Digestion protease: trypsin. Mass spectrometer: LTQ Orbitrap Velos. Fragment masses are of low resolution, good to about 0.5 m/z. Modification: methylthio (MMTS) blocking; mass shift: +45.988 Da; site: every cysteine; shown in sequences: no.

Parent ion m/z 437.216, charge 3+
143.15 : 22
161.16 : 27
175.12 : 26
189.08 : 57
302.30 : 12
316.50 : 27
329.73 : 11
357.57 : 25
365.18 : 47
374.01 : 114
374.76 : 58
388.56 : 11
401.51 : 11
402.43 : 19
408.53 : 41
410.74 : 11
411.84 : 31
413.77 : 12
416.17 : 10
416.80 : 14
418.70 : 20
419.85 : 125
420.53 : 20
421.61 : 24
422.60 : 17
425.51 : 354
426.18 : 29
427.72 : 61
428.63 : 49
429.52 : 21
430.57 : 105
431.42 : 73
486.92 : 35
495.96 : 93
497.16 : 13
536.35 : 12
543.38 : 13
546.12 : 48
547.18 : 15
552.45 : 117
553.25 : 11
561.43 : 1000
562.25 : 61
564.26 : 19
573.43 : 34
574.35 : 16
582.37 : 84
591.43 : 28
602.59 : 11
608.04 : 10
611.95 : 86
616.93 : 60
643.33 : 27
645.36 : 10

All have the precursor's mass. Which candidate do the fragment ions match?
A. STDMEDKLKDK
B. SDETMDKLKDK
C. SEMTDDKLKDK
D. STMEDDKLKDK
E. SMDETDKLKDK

(D)

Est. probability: 0.99
Marked peaks:
561.43,y9²⁺
552.45,y9-H2O²⁺
374.01,y6²⁺
495.96,y8²⁺
611.95,y10²⁺
582.37,b10²⁺
189.08,b2
316.50,y5²⁺
161.16,a2